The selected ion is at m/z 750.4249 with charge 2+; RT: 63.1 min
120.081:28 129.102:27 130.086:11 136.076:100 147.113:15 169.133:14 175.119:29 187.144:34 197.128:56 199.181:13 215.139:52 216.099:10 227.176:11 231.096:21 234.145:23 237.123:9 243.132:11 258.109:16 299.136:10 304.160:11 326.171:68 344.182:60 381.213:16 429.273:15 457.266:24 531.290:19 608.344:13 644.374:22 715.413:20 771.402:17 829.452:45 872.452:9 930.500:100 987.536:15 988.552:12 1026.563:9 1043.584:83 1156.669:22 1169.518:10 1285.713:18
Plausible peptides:
1. ITEILTNALNIER (99%)
Modified residues: none | Theoretical neutral mass: 1498.8355 Da | Mass error: -0.2 ppm | Backbone bonds with an ion: 10 of 12 | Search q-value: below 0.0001 | Order taken from the database: I1-T2, N10-I11
Labelled peaks: y1 175.12, a2 187.14, b2-H2O 197.13, int(IL-CO) 199.18, b2 215.14, int(TN) 216.10, int(IL) 227.18, int(TE) 231.10, int(EI) 243.13, y2 304.16, b3-H2O 326.17, b3 344.18, a4 429.27, b4 457.27, y4 531.29, y5 644.37, y6 715.41, y7 829.45, y8 930.50, y9-NH3 1026.56, y9 1043.58, y10 1156.67, y11 1285.71

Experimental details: Species of origin: Maribacter sp. MAR_2009_72. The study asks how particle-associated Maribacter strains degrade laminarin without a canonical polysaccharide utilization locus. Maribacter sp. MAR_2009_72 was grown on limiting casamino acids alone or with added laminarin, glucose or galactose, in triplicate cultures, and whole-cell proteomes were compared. The sample: strain: MAR_2009_72 (DSM 29384); material: cells; medium: HaHa_100V with 0.3 g/L casamino acids; treatment: galactose; dose: 2 g/L; time: harvest at OD600 0.25. Proteolysis: trypsin. Precursors were fragmented using HCD; instrument: Q Exactive HF.